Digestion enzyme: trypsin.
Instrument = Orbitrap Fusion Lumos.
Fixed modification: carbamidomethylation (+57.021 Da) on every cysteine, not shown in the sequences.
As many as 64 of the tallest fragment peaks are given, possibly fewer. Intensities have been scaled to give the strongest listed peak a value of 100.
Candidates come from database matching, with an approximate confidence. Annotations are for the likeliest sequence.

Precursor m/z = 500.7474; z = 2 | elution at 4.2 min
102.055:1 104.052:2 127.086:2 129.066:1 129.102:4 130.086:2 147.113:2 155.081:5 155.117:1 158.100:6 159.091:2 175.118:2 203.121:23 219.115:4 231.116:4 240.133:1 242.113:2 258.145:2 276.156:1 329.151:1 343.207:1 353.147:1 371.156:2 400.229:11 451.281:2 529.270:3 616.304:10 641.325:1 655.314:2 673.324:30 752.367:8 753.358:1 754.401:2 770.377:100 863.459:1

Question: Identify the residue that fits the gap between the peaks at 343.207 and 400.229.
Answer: Gap 57.022: glycine (G), residue mass 57.021.

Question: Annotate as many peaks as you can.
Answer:
- 175.118: y1
- 343.207: y3
- 400.229: y4
- 529.270: y5
- 616.304: y6
- 673.324: y7
- 770.377: y8
- 231.116: b2
- 655.314: y7-H2O
- 752.367: y8-H2O
- 753.358: y8-NH3
- 203.121: a2
- 127.086: PG-CO internal
- 155.081: PG internal
- 242.113: PGS internal
- 371.156: PGSE internal
- 102.055: imm. E
- 104.052: imm. M

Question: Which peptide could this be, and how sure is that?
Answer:
* MVPGSEGPAR - 0.99